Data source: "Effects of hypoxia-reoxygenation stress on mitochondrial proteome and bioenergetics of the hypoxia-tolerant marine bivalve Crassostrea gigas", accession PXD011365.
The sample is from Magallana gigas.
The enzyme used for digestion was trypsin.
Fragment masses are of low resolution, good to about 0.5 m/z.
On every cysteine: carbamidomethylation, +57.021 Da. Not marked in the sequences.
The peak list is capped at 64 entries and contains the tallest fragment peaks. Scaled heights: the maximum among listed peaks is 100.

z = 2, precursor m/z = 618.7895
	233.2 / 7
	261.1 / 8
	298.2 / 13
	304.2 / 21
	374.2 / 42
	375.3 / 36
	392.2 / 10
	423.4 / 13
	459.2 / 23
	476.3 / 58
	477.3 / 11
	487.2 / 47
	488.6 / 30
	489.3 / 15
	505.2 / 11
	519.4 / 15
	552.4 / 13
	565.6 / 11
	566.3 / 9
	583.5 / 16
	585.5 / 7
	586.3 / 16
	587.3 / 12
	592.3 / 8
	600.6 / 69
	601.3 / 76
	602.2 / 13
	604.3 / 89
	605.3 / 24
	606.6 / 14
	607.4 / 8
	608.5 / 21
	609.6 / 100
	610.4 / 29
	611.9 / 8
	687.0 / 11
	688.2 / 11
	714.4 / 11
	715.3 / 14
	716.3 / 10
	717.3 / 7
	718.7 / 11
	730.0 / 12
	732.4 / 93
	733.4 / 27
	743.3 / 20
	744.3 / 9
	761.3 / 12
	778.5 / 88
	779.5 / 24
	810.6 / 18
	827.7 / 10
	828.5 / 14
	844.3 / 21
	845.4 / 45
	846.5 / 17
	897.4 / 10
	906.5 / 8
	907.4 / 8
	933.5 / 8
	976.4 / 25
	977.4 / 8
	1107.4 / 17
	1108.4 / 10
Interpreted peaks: 304.2 is y2 +ER; 476.3 is y4 +TA; 604.3 is y5 +Q; 732.4 is y6 +Q; 845.4 is y7 +L; 423.4 is y7^2; 976.4 is y8 +M; 488.6 is y8^2; 1107.4 is y9 +M; 261.1 is b2 +EM; 392.2 is b3 +M; 505.2 is b4 +L; 761.3 is b6 +QQ; 933.5 is b8 +TA; 459.2 is y4-NH3; 586.3 is y5-H2O; 715.3 is y6-NH3; 374.2 is b3-H2O; 487.2 is b4-H2O; 743.3 is b6-H2O; 844.3 is b7-H2O; 233.2 is a2; 609.6 is prec-H2O^2; 477.3 is y4+i; 605.3 is y5+i; 733.4 is y6+i; 846.5 is y7+i; 977.4 is y8+i; 1108.4 is y9+i
Putative IDs:
* EMMLQQTAER [almost certain]
Precursor error: +0.5 ppm
Bond coverage: 7 of 9
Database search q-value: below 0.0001
Measured neutral mass: 1235.564 Da
Order not shown by the fragments: T7-A8, E9-R10